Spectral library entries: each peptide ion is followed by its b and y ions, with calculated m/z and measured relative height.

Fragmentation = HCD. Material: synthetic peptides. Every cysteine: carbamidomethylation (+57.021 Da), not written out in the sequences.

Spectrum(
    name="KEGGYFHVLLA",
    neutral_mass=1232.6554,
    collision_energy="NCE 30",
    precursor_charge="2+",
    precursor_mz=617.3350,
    ms2=[(203.1390,15.0,"y2"),(258.1448,3.0,"b2"),(316.2231,3.0,"y3"),(410.1928,89.0,"b7++"),(459.7271,100.0,"b8++"),(516.2691,83.0,"b9++"),(535.2511,2.0,"b5"),(552.3504,3.0,"y5"),(572.8111,27.0,"b10++"),(682.3195,10.0,"b6"),(819.3784,24.0,"b7"),(918.4468,19.0,"b8"),(976.5251,4.0,"y9"),(1031.5309,9.0,"b9"),(1105.5676,4.0,"y10")]
)

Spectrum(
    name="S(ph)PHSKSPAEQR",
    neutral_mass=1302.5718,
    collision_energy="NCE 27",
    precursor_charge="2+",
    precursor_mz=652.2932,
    ms2=[(175.1190,2.0,"y1"),(303.1775,8.0,"y2"),(402.1173,5.0,"b3"),(432.2201,2.0,"y3"),(489.1494,1.0,"b4"),(520.2676,100.0,"y9++"),(568.7940,65.0,"y10++"),(600.3100,7.0,"y5"),(617.2443,2.0,"b5"),(687.3420,12.0,"y6"),(704.2763,2.0,"b6"),(815.4370,7.0,"y7"),(902.4690,38.0,"y8"),(1001.4088,4.0,"b9")]
)

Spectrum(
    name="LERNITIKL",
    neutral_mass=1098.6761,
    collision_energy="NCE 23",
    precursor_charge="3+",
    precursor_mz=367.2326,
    ms2=[(132.1019,5.0,"y1"),(187.1441,3.0,"y3++"),(237.6679,3.0,"y4++"),(243.1339,4.0,"b2"),(257.1426,5.0,"b4++"),(260.1969,31.0,"y2"),(294.2100,2.0,"y5++"),(313.6847,3.0,"b5++"),(364.2085,5.0,"b6++"),(373.2809,17.0,"y3"),(399.2350,2.0,"b3"),(429.2820,20.0,"y7++"),(474.3286,38.0,"y4"),(484.7980,15.0,"b8++"),(493.8033,100.0,"y8++"),(513.2780,37.0,"b4"),(587.4127,1.0,"y5"),(626.3621,9.0,"b5"),(727.4097,22.0,"b6"),(840.4938,4.0,"b7")]
)

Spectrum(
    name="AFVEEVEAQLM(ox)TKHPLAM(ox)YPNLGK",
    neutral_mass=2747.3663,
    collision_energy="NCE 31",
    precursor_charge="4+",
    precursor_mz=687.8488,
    ms2=[(147.1128,11.0,"y1"),(159.1128,2.0,"y3++"),(204.1343,21.0,"y2"),(216.1343,2.0,"y4++"),(219.1128,100.0,"b2"),(317.2183,7.0,"y3"),(318.1812,17.0,"b3"),(431.2613,4.0,"y4"),(447.2238,5.0,"b4"),(528.3140,30.0,"y5"),(560.2970,31.0,"y10++"),(576.2664,3.0,"b5"),(582.6407,3.0,"y15+++"),(628.8264,6.0,"y11++"),(649.0060,5.0,"y17+++"),(675.3348,3.0,"b6"),(686.6727,5.0,"b18+++"),(691.3774,9.0,"y6"),(692.0202,6.0,"y18+++"),(725.0430,7.0,"y19+++"),(743.3978,6.0,"y13++"),(768.0572,12.0,"y20+++"),(811.0714,19.0,"y21+++"),(811.3923,31.0,"b21+++"),(815.4007,2.0,"b14++"),(816.9155,14.0,"y14++"),(838.4128,7.0,"y7"),(844.0942,18.0,"y22+++"),(873.4575,18.0,"y15++"),(909.4499,12.0,"y8"),(920.4691,4.0,"b16++"),(937.4868,12.0,"y16++"),(973.0053,15.0,"y17++"),(1022.5339,4.0,"y9"),(1037.5266,19.0,"y18++"),(1087.0608,7.0,"y19++"),(1119.5867,20.0,"y10"),(1256.6456,4.0,"y11")]
)

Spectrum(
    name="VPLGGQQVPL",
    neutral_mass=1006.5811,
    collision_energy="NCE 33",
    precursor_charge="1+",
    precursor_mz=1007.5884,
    ms2=[(197.1284,9.0,"b2"),(229.1547,11.0,"y2"),(310.2125,4.0,"b3"),(367.2340,5.0,"b4"),(424.2554,4.0,"b5"),(552.3140,20.0,"b6"),(680.3726,100.0,"b7"),(779.4410,41.0,"b8"),(908.5200,2.0,"y9")]
)

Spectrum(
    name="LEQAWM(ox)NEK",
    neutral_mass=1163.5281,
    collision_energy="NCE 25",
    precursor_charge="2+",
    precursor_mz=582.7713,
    ms2=[(147.1128,9.0,"y1"),(243.1339,90.0,"b2"),(276.1554,4.0,"y2"),(362.1602,8.0,"y5++"),(371.1925,44.0,"b3"),(390.1983,17.0,"y3"),(397.6787,3.0,"y6++"),(442.2296,20.0,"b4"),(461.7080,58.0,"y7++"),(526.2293,15.0,"y8++"),(537.2337,36.0,"y4"),(628.3090,5.0,"b5"),(723.3130,77.0,"y5"),(775.3444,3.0,"b6"),(794.3502,92.0,"y6"),(889.3873,1.0,"b7"),(922.4088,100.0,"y7"),(1018.4299,2.0,"b8"),(1051.4513,15.0,"y8")]
)

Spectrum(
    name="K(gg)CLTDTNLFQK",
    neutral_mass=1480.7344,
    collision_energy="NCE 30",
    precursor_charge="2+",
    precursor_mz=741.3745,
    ms2=[(147.1128,23.0,"y1"),(275.1714,29.0,"y2"),(403.1758,36.0,"b2"),(422.2398,46.0,"y3"),(474.2162,5.0,"b7++"),(516.2599,34.0,"b3"),(530.7582,6.0,"b8++"),(535.3239,12.0,"y4"),(617.3076,9.0,"b4"),(649.3668,8.0,"y5"),(750.4145,33.0,"y6"),(833.3822,10.0,"b6"),(865.4414,33.0,"y7"),(947.4251,19.0,"b7"),(966.4891,88.0,"y8"),(1060.5092,22.0,"b8"),(1079.5731,100.0,"y9"),(1207.5776,13.0,"b9"),(1239.6038,45.0,"y10")]
)

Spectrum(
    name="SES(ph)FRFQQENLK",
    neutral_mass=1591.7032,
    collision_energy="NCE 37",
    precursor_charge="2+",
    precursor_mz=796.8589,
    ms2=[(147.1128,100.0,"y1"),(217.0819,14.0,"b2"),(260.1969,48.0,"y2"),(374.2398,28.0,"y3"),(503.2824,9.0,"y4"),(605.3224,15.0,"y9++"),(753.3428,6.0,"y11++"),(906.4680,13.0,"y7"),(1219.4779,7.0,"b9")]
)

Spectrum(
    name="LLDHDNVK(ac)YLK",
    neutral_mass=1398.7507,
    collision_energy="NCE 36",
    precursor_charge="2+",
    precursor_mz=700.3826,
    ms2=[(147.1128,100.0,"y1"),(227.1754,19.0,"b2"),(260.1969,65.0,"y2"),(342.2024,6.0,"b3"),(423.2602,54.0,"y3"),(479.2613,15.0,"b4"),(489.2562,6.0,"b8++"),(529.7851,76.0,"y8++"),(587.2986,39.0,"y9++"),(593.3657,50.0,"y4"),(594.2882,32.0,"b5"),(643.8406,22.0,"y10++"),(692.4341,13.0,"y5"),(708.3311,47.0,"b6"),(806.4771,38.0,"y6"),(807.3995,89.0,"b7"),(921.5040,68.0,"y7"),(977.5051,69.0,"b8"),(1058.5629,22.0,"y8"),(1140.5684,27.0,"b9"),(1173.5898,27.0,"y9"),(1253.6525,3.0,"b10"),(1286.6740,2.0,"y10")]
)

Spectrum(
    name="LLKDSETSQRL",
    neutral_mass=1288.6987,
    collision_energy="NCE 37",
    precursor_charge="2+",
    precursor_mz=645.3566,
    ms2=[(132.1019,3.0,"y1"),(227.1754,3.0,"b2"),(503.2936,6.0,"y4"),(532.2725,32.0,"y9++"),(588.8146,8.0,"y10++"),(604.3413,19.0,"y5"),(733.3839,13.0,"y6"),(820.4159,60.0,"y7"),(935.4429,100.0,"y8"),(1063.5378,47.0,"y9"),(1176.6219,4.0,"y10")]
)

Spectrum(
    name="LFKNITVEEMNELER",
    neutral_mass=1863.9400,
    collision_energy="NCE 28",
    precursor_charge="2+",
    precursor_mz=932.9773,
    ms2=[(175.1190,8.0,"y1"),(261.1598,5.0,"b2"),(304.1616,4.0,"y2"),(389.2547,6.0,"b3"),(417.2456,5.0,"y3"),(503.2976,30.0,"b4"),(546.2882,2.0,"y4"),(616.3817,32.0,"b5"),(660.3311,7.0,"y5"),(717.4294,8.0,"b6"),(791.3716,12.0,"y6"),(802.9011,71.0,"y13++"),(816.4978,11.0,"b7"),(876.4352,15.0,"y14++"),(920.4142,21.0,"y7"),(945.5404,4.0,"b8"),(1049.4568,49.0,"y8"),(1074.5830,2.0,"b9"),(1148.5253,34.0,"y9"),(1205.6234,3.0,"b10"),(1249.5729,100.0,"y10"),(1319.6664,1.0,"b11"),(1362.6570,30.0,"y11"),(1448.7090,1.0,"b12"),(1476.6998,49.0,"y12"),(1604.7948,6.0,"y13"),(1690.8357,2.0,"b14")]
)

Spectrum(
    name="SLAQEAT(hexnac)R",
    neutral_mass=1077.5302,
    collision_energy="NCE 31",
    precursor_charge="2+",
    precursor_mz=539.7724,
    ms2=[(175.1190,15.0,"y1"),(201.1234,93.0,"b2"),(272.1605,17.0,"b3"),(400.2191,5.0,"b4"),(479.2460,4.0,"y2"),(529.2617,5.0,"b5"),(550.2831,20.0,"y3"),(600.2988,3.0,"b6"),(679.3257,34.0,"y4"),(807.3843,44.0,"y5"),(878.4214,100.0,"y6")]
)

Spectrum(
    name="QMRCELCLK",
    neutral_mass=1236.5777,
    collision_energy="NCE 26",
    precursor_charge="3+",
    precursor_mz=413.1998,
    ms2=[(147.1128,43.0,"y1"),(210.6174,3.0,"y3++"),(260.1969,32.0,"y2"),(267.1594,4.0,"y4++"),(416.2075,8.0,"b3"),(420.2275,100.0,"y3"),(489.7466,37.0,"y7++"),(533.3116,56.0,"y4"),(546.2433,18.0,"b8++"),(555.2668,47.0,"y8++"),(662.3542,14.0,"y5")]
)